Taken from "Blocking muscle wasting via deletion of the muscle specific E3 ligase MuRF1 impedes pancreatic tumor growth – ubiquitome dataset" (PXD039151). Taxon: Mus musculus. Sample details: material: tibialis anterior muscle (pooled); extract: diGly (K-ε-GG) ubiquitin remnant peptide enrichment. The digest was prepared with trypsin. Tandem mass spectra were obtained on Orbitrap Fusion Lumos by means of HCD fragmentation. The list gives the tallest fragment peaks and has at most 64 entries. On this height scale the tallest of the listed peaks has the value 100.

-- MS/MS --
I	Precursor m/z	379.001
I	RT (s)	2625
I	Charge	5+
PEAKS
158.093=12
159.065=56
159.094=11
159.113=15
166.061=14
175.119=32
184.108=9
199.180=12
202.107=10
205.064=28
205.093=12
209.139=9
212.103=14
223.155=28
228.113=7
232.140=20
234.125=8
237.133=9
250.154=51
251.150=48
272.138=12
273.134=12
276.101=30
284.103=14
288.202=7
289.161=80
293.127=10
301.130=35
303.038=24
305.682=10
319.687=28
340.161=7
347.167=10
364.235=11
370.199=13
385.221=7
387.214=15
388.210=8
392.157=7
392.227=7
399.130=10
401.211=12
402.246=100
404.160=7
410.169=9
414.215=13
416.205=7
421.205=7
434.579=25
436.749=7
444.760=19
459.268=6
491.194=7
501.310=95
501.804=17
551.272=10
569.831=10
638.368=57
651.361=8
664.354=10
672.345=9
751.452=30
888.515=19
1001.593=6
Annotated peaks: 158.093: y1-NH3, 175.119: y1, 205.064: b2, 209.139: internal-HV-CO, 212.103: b3-CH4SO, 223.155: internal-HL-CO, 232.140: y2, 237.133: internal-HV, 251.150: internal-HL, 272.138: y3-NH3, 273.134: internal-YH-CO, 276.101: b3, 289.161: y3, 301.130: internal-YH, 319.687: y6^2, 340.161: b4-CH4SO, 364.235: internal-LHI, 385.221: y4-NH3, 388.210: internal-HLH, 402.246: y4, 404.160: b4, 414.215: internal-YHL, 434.579: y11^3, 444.760: y8^2, 491.194: b5, 501.310: y5, 551.272: internal-YHLH, 569.831: y10^2, 638.368: y6, 651.361: y11^2, 751.452: y7, 888.515: y8, 1001.593: y9
Proposed peptides:
1. M(ox)GAQSVYHLHIHVLGGR - secure
Mods: oxidation on M1; Bonds covered: 15 of 16; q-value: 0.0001; Protein match: Adenosine 5'-monophosphoramidase HINT2 (Hint2, Q9D0S9); Protein's organism: Mus musculus; Neutral mass: 1889.969 Da; Residues whose order the peaks leave open: M1-G2